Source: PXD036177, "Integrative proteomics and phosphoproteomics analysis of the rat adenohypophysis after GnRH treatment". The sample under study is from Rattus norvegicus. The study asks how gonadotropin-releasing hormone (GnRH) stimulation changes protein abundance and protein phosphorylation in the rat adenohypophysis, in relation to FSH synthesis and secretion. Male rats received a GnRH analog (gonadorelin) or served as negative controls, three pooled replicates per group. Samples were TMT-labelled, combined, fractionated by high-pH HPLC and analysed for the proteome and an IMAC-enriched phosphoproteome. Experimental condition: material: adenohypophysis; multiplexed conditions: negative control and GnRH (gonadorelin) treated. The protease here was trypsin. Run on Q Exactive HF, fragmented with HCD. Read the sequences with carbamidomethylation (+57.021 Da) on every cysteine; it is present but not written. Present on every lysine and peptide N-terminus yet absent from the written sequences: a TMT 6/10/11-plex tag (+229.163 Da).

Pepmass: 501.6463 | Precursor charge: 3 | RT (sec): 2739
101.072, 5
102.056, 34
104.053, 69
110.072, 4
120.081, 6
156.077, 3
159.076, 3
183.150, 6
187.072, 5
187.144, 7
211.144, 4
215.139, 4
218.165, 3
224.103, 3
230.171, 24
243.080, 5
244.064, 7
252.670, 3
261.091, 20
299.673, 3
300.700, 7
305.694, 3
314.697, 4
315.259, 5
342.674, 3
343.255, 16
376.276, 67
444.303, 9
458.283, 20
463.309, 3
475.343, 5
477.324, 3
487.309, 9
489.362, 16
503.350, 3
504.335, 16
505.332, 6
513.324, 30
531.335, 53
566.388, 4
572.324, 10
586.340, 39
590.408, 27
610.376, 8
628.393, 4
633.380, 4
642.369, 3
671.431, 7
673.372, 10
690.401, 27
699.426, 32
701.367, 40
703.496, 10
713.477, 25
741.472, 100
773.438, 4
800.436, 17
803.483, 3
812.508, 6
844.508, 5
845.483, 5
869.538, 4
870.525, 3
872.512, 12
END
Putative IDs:
- DLNEVITIK (0.95)
PTMs: only the fixed ones
Chemical formula: C62[13C]8H121N13[15N]2O20
Precursor mass error: +3.3 ppm
Cleavages seen: 7 of 8
Organism: Rattus norvegicus
Neutral mass: 1501.917 Da
Assignments: 102.056 = imm E | 230.171 = tag ion | 376.276 = y1 | 458.283 = b2 | 489.362 = y2 | 572.324 = b3 | 590.408 = y3 | 673.372 = a4 | 701.367 = b4 | 703.496 = y4 | 800.436 = b5
Looks chimeric with: LDQLLGEQK/3 at m/z 501.31, with 504.335 = y2 | 586.340 = b3 | 633.380 = y3 | 690.401 = y4 | 699.426 = b4 | 803.483 = y5 | 812.508 = b5